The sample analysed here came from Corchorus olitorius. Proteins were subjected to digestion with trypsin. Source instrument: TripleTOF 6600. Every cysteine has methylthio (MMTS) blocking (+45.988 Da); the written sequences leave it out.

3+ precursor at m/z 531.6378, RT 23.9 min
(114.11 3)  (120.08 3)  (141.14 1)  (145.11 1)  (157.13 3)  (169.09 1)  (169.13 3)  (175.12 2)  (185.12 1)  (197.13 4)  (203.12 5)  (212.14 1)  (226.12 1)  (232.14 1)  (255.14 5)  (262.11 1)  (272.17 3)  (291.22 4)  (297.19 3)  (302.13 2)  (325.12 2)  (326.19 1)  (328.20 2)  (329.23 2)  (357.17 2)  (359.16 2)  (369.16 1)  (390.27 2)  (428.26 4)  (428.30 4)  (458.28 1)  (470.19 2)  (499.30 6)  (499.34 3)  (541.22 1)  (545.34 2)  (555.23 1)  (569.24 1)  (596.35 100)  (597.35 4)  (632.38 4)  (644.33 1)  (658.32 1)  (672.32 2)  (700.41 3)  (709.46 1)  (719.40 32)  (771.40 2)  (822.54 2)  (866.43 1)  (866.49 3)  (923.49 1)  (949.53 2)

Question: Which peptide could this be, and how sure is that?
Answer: ALEGSDVVIIPAGVPR
Match probability: 0.99

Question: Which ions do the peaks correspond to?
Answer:
157.13: a2
169.13: internal-VP-CO
175.12: y1
185.12: b2
197.13: internal-VP
226.12: internal-PAG
255.14: y2-NH3
272.17: y2
302.13: internal-SDV
359.16: internal-GSDV
428.26: y4
499.30: y5
555.23: b6-H2O
596.35: y6
597.35: y6 13C
644.33: a7
672.32: b7
709.46: y7
771.40: b8
822.54: y8
866.49: b9-H2O

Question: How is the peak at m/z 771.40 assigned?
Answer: What appears at m/z 771.40 is b8, namely the first 8 residues (ALEGSDVV), charge 1+.

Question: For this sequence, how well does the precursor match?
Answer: The error is -1.1 ppm, given a calculated m/z of 531.6384.

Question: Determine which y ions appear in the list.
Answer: y1, y2, y4, y5, y6, y7 and y8.

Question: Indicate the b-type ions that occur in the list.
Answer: b2, b7 and b8.